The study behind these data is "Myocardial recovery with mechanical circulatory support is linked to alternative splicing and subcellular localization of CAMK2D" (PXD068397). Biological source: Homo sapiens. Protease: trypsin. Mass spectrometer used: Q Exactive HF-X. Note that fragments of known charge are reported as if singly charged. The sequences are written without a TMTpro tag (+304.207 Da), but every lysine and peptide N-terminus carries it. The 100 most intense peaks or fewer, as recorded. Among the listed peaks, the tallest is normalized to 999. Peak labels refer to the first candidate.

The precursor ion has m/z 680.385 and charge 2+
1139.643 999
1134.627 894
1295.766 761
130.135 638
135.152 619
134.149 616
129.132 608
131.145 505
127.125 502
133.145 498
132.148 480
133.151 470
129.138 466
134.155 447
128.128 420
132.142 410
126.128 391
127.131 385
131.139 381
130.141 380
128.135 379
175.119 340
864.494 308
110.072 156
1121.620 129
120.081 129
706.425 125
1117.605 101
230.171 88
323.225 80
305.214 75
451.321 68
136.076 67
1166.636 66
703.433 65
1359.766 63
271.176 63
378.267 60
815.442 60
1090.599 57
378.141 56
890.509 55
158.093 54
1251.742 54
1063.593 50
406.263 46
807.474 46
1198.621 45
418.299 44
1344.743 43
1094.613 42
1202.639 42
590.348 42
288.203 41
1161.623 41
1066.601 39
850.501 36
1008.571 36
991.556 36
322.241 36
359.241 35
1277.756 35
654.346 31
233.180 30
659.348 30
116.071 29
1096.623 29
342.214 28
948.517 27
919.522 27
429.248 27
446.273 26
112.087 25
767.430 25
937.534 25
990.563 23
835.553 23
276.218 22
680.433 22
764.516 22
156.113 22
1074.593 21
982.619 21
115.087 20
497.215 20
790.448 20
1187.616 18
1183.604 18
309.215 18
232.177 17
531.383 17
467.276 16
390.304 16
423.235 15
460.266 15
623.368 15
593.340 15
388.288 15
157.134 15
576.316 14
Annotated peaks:
mz,ion
175.119,y1 +R
288.203,y2 +L
359.241,y3 +A
446.273,y4 +S
593.340,y5 +F
706.425,y6 +L
807.474,y7 +T
406.263,b1 +T
654.346,b3 +M[Oxidation]T
767.430,b4 +L
158.093,y1-NH3
271.176,y2-NH3
342.214,y3-NH3
429.248,y4-NH3
576.316,y5-NH3
790.448,y7-NH3
890.509,y8-CH4SO
590.348,b3-CH4SO
703.433,b4-CH4SO
850.501,b5-CH4SO
937.534,b6-CH4SO
1008.571,b7-CH4SO
378.267,a1
1359.766,precursor
112.087,Imm-R-NH3
120.081,Imm-F
305.214,cleaved tag
126.128,reporter
127.125,reporter
127.131,reporter
128.128,reporter
128.135,reporter
129.132,reporter
129.138,reporter
130.135,reporter
130.141,reporter
131.139,reporter
131.145,reporter
132.142,reporter
132.148,reporter
133.145,reporter
133.151,reporter
134.149,reporter
134.155,reporter
135.152,reporter
Putative peptide: TM[Oxidation]TLFSALR, probability 99%
Formula: C54[13C]7H103N13[15N]2O17S
Backbone bonds with an ion: 8 of 8
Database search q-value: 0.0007
From protein: Cytoplasmic dynein 1 heavy chain 1 (DYNC1H1, Q14204)
Residues: 2602-2610
Neutral mass: 1358.755 Da